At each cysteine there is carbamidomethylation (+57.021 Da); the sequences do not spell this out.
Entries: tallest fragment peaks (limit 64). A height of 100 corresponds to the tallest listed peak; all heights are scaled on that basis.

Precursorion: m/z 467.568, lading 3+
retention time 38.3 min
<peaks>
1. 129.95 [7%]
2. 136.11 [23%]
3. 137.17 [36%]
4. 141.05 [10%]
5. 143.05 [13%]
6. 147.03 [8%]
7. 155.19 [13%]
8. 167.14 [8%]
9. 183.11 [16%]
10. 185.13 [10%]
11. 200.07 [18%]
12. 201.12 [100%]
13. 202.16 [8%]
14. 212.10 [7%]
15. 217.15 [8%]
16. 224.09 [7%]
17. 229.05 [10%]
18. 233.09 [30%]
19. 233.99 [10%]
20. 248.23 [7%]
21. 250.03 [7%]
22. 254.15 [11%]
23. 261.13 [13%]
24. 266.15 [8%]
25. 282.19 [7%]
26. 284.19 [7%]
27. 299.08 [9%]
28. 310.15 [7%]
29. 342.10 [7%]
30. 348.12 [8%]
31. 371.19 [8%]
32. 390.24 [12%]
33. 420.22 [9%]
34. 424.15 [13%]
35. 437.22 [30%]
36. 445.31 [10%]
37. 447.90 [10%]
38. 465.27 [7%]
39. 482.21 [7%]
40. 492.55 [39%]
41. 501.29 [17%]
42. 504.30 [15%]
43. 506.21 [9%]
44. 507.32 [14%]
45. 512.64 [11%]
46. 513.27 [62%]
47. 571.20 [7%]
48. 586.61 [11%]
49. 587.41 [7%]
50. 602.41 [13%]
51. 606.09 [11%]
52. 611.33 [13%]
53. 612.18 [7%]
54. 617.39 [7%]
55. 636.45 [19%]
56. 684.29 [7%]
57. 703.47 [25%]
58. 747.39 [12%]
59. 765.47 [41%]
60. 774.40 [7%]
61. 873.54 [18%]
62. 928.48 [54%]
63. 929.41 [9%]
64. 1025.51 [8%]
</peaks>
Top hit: DLFPYEESK(+8.01)EK(+8.01) [0.99]
PTMs: a heavy SILAC label on K9 and a heavy SILAC label on K11
Formula: C51[13C]12H93N9[15N]4O22
Matched intensity: 46%
Bonds covered: 8 of 10
Precursor neutral mass: 1399.682 Da
Stretches of unproven order: D1-L2
Identified fragments: y1 155.19, y2 284.19, y3 420.22, y4 507.32, y6 765.47, y7 928.48, y8 1025.51, y8²⁺ 513.27, b2 229.05, b7²⁺ 447.90, y1-H2O 137.17, y2-H2O 266.15, y8-H2O²⁺ 504.30, b8-H2O²⁺ 482.21, a2 201.12, a4 445.31, y5 or b5 636.45, imm. Y 136.11, y7 M+1 929.41

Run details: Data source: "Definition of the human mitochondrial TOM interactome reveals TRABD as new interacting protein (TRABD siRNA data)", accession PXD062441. The sample was prepared from Homo sapiens. The study maps the human mitochondrial TOM complex interactome and identifies TRABD as a new interactor. In this dataset, HEK293 cells were treated with TRABD siRNA or non-targeting siRNA, SILAC labelled, and lysates were mixed to measure the effect of TRABD knockdown on the cellular proteome, in four biological replicates with a label switch. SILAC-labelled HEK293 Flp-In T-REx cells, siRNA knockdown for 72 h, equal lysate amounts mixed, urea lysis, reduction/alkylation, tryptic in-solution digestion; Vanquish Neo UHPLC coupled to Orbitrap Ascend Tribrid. Conditions of this sample: strain: HEK293 Flp-In T-REx; material: whole cell lysate; medium: SILAC DMEM high glucose with 10% dialyzed FBS; time: 72 h after siRNA transfection; silac mix: TRABD siRNA versus non-targeting siRNA. The digesting enzyme was trypsin. Acquisition details: instrument Orbitrap Ascend, fragmentation HCD. Fragment m/z values are accurate only to about 0.5.